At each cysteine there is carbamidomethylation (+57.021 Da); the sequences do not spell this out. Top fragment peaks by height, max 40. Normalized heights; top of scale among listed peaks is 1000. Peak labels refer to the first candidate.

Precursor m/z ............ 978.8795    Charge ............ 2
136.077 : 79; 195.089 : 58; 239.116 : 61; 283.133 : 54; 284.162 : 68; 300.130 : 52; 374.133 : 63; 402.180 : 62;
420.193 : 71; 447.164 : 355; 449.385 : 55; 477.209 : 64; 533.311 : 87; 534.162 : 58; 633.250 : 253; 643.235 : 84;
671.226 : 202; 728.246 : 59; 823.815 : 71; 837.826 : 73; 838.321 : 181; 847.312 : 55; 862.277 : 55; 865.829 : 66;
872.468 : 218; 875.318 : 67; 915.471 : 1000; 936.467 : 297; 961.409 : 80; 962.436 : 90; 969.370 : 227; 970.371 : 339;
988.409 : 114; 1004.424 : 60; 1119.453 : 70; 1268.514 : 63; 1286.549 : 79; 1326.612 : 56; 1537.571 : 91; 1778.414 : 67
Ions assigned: 136.08 imm Y, 283.13 y2, 374.13 b4, 402.18 y3-18, 420.19 y3, 477.21 y4, 534.16 b5, 643.24 a6, 671.23 b6, 728.25 b7, 837.83 b15^2+, 838.32 y7, 875.32 b8, 969.37 y8, 970.37 precursor-17^2+, 988.41 b9, 1119.45 b10, 1268.51 y11-18, 1286.55 y11, 1537.57 b14
Best match: DSGNCHGFIMCSNGHTY [firm]
PTMs: only the fixed ones; Error: +4.9 ppm; Bonds covered: 10 of 16; Cleavage: one end was not made by the enzyme; Order not fixed by the main ion series: D1-N4, C11-N13, T16-Y17

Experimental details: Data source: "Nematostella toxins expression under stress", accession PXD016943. This sample is of Nematostella vectensis origin. Digestion: trypsin. Instrument = Q Exactive; fragmentation = HCD.